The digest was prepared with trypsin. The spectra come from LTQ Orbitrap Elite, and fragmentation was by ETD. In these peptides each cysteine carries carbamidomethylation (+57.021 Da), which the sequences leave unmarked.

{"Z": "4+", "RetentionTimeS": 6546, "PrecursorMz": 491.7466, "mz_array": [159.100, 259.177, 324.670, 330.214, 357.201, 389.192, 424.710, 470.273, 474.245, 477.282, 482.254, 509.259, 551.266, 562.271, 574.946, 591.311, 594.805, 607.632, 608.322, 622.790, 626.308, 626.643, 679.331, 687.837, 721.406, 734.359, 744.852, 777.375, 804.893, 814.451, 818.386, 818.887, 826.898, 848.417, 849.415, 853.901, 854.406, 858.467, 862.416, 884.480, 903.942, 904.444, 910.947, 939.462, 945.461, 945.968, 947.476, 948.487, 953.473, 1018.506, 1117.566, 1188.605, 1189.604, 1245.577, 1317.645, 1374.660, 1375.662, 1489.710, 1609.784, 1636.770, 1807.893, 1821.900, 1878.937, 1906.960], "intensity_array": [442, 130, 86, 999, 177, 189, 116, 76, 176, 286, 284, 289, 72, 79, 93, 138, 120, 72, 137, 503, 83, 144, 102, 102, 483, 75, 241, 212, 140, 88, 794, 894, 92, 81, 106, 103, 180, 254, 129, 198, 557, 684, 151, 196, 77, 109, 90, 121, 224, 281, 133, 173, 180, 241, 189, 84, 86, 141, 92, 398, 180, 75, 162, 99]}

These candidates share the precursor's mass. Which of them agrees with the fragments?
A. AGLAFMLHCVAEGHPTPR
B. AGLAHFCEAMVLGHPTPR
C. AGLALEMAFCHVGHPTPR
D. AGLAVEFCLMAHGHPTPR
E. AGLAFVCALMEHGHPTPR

A, that is, AGLAFMLHCVAEGHPTPR.

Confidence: very strong
Assignments: c4+ (330.214), z14++ iso1 (818.887), z14++ (818.386), c17++ iso1 (904.444), c17++ (903.942), z11++ (622.790), c7+ (721.406), z1+ (159.100), z14+H+ (1636.770), c5+ (477.282), c9+ (1018.506), c8+ (858.467), z11+H+ (1245.577), z13++ (744.852), z7+ (777.375), z7++ (389.192), c12+ (1317.645), z15++ iso1 (854.406), c11+ iso1 (1189.604), z3+ (357.201), z9++ (474.245), c11+ (1188.605), z17+++ iso1 (626.643), z13+H+ (1489.710), c15++ (804.893), z5+ (591.311), c6+ (608.322), c10+ (1117.566), c3+ (259.177), z9+H+ (948.487), c11++ (594.805), z8++ (424.710), z15++ (853.901), c13++ (687.837), z12++ (679.331), z9+ (947.476), z6++ (324.670), c13+ iso1 (1375.662), c13+ (1374.660), z17+++ (626.308), z8+ (848.417), y4+ (470.273)